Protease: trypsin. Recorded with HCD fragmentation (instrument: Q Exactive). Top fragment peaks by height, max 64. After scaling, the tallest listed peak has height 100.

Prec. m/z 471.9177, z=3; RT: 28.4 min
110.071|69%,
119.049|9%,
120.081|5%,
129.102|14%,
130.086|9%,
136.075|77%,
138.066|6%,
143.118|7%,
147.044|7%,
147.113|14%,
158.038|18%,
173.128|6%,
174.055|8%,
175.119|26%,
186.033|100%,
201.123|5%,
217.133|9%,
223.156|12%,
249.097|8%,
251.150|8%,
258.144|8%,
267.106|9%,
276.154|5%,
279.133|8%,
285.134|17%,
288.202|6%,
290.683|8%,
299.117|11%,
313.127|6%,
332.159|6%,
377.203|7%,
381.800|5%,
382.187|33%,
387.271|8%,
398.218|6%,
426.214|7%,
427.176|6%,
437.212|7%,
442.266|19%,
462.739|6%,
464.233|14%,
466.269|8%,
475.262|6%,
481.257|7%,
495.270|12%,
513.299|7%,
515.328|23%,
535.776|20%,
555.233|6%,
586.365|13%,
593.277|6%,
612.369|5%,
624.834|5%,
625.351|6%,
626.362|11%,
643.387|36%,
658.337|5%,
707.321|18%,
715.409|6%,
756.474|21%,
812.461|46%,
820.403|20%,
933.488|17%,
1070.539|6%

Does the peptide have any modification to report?
No modifications to list.

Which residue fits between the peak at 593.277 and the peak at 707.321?
Gap: 114.044 | Match: asparagine (N) | Residue mass: 114.043

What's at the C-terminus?
That is lysine (K).

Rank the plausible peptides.
1. VPFHIINESTEK (0.99)

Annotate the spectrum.
110.071 [immonium H], 382.187 [internal PFH], 535.776 [y9^2+], 820.403 [y7], 707.321 [y6], 933.488 [y8], 129.102 [y1-H2O], 464.233 [y4], 147.113 [y1], 495.270 [internal PFHI], 130.086 [y1-NH3], 258.144 [y2-H2O], 481.257 [b4], 377.203 [y3], 398.218 [internal FHI], 593.277 [y5], 1070.539 [y9], 120.081 [immonium F], 276.154 [y2]

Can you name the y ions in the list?
y1, y2, y3, y4, y5, y6, y7, y8 and y9.

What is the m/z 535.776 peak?
m/z 535.776 is due to y9^2+, that is, the last 9 residues (HIINESTEK), charge 2+.